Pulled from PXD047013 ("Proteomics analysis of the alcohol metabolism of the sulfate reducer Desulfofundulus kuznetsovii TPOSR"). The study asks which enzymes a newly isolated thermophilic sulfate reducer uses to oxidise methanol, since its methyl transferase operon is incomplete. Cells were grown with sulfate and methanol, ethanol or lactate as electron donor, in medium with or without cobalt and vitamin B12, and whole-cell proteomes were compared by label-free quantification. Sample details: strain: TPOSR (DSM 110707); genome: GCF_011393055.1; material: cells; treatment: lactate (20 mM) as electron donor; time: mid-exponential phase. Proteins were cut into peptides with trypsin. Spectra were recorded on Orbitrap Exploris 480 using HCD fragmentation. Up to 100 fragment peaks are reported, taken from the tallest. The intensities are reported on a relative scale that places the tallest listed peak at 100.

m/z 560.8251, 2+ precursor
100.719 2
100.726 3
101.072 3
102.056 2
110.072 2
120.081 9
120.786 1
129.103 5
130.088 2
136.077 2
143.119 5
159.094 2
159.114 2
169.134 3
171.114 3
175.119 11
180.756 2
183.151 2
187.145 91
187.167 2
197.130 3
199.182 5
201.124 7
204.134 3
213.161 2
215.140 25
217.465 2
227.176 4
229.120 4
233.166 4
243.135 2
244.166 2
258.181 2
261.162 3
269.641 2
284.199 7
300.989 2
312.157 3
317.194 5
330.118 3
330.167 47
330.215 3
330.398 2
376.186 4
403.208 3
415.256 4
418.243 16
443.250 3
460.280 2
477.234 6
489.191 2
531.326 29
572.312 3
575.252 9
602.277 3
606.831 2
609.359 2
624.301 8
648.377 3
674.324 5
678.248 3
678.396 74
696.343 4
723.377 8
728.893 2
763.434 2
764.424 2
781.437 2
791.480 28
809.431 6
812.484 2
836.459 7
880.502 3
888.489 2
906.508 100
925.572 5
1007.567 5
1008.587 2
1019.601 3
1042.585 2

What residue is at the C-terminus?
Arginine (R).

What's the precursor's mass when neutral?
1119.636 Da, found by subtracting 1.00728 from the m/z and multiplying the difference by 2.

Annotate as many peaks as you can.
175.12 [y1], 317.19 [y3], 418.24 [y4], 531.33 [y5], 678.40 [y6], 791.48 [y7], 906.51 [y8], 1019.60 [y9], 215.14 [b2], 330.17 [b3], 443.25 [b4], 888.49 [y8-H2O], 197.13 [b2-H2O], 312.16 [b3-H2O], 572.31 [b5-H2O], 187.15 [a2], 415.26 [a4], 201.12 [int LD-CO], 229.12 [int LD], 233.17 [int IF-CO], 261.16 [int IF], 376.19 [int DIF], 120.08 [imm F]

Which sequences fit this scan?
* TLDIFLTAAR, probability 0.99

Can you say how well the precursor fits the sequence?
Theoretical m/z = 560.8217, thus error = +6.1 ppm.

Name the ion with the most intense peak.
The signal at m/z 906.508 corresponds to y8, namely the last 8 residues (DIFLTAAR), charge 1+.

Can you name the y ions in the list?
y1, y3, y4, y5, y6, y7, y8 and y9.